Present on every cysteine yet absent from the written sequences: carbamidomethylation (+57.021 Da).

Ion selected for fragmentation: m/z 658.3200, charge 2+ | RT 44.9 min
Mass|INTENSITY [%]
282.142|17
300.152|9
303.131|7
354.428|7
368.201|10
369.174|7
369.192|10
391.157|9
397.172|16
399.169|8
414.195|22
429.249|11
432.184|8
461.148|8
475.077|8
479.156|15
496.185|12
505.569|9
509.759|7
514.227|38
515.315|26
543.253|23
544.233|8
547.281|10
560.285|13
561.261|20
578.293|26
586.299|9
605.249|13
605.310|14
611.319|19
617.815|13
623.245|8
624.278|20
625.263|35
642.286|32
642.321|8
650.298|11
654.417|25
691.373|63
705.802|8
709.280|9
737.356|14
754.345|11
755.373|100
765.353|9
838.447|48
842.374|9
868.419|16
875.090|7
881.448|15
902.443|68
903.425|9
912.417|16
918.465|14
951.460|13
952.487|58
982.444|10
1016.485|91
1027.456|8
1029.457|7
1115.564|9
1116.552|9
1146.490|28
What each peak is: y4 = 514.227 | y5 +Q = 642.286 | y6 +I = 755.373 | y7 +F = 902.443 | y8 +N = 1016.485 | y9 +V = 1115.564 | b3 +EAV = 300.152 | b4 +N = 414.195 | b5 +F = 561.261 | y5-CH4SO = 578.293 | y5-NH3 = 625.263 | y6-CH4SO = 691.373 | y8-CH4SO = 952.487 | b3-H2O = 282.142 | b4-NH3 = 397.172 | b5-H2O = 543.253 | b5-NH3 = 544.233 | int QM[+15.9949]GY = 496.185
Shortlist:
1. EAVNFIQM[+15.9949]GYK (very high, 99%)
Modified residues: oxidation on M8
Formula: C59H90N14O18S
Calculated monoisotopic mass: 1314.6278 Da
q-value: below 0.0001
Measured neutral mass: 1314.625 Da
Stretches of unproven order: E1-A2, M8-K11

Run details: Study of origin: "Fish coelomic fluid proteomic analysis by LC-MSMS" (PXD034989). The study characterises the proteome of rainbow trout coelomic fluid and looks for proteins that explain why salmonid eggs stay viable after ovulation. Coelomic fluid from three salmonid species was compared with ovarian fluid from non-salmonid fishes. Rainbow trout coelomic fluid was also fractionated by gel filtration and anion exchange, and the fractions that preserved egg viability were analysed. Digestion enzyme: trypsin. Acquisition was done on timsTOF Pro.